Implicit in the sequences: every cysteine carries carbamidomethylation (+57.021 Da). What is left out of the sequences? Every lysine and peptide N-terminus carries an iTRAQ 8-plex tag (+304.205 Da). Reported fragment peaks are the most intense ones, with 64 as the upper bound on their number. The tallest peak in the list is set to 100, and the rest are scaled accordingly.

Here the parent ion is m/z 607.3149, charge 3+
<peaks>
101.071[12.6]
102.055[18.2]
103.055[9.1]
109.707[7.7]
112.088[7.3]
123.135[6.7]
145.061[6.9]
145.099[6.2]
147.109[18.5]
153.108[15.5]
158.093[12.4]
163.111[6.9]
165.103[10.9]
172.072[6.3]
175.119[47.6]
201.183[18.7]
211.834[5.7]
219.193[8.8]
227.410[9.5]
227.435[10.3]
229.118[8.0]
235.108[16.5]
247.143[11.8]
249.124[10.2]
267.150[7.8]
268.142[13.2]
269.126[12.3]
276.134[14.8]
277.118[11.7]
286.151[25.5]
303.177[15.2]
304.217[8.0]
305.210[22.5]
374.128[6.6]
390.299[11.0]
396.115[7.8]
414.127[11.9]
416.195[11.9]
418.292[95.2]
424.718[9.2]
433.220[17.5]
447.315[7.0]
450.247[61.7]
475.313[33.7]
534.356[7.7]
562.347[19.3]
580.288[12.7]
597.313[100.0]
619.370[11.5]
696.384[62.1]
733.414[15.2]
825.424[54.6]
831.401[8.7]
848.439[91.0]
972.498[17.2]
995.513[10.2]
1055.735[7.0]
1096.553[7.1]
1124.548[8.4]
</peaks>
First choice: LGSGNDFEVFFQR - firm
Mods: only the fixed ones
Calculated monoisotopic mass: 1818.9208 Da
Explained intensity: 77%
Observed mass: 1818.923 Da
Stretches of unproven order: none
Fragment ions:
<peaks>
101.071[12.6] <imm Q>
102.055[18.2] <imm E>
103.055[9.1] <?>
109.707[7.7] <?>
112.088[7.3] <imm R-NH3>
123.135[6.7] <?>
145.061[6.9] <int(GS)>
145.099[6.2] <?>
147.109[18.5] <?>
153.108[15.5] <?>
158.093[12.4] <y1-NH3>
163.111[6.9] <?>
165.103[10.9] <?>
172.072[6.3] <int(GN)>
175.119[47.6] <y1>
201.183[18.7] <?>
211.834[5.7] <?>
219.193[8.8] <?>
227.410[9.5] <?>
227.435[10.3] <?>
229.118[8.0] <int(EV)>
235.108[16.5] <?>
247.143[11.8] <int(VF)>
249.124[10.2] <int(FE-CO)>
267.150[7.8] <?>
268.142[13.2] <?>
269.126[12.3] <?>
276.134[14.8] <int(FQ)>
277.118[11.7] <int(FE)>
286.151[25.5] <y2-NH3>
303.177[15.2] <y2>
304.217[8.0] <?>
305.210[22.5] <whole tag>
374.128[6.6] <int(SGND)>
390.299[11.0] <a1>
396.115[7.8] <?>
414.127[11.9] <?>
416.195[11.9] <?>
418.292[95.2] <b1>
424.718[9.2] <?>
433.220[17.5] <y3-NH3>
447.315[7.0] <?>
450.247[61.7] <y3>
475.313[33.7] <b2>
534.356[7.7] <a3>
562.347[19.3] <b3>
580.288[12.7] <y4-NH3>
597.313[100.0] <y4>
619.370[11.5] <b4>
696.384[62.1] <y5>
733.414[15.2] <b5>
825.424[54.6] <y6>
831.401[8.7] <?>
848.439[91.0] <b6>
972.498[17.2] <y7>
995.513[10.2] <b7>
1055.735[7.0] <?>
1096.553[7.1] <a8>
1124.548[8.4] <b8>
</peaks>

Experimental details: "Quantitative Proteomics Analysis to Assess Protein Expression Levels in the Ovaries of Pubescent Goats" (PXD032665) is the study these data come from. Organism(s): Capra hircus. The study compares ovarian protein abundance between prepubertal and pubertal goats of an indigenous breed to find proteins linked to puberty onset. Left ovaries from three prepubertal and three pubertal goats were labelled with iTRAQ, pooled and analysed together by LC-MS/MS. The sample: strain: Anhui white goat; material: ovary; itraq mix: prepubertal and pubertal ovaries. Digestion enzyme: trypsin. The instrument used was Q Exactive HF.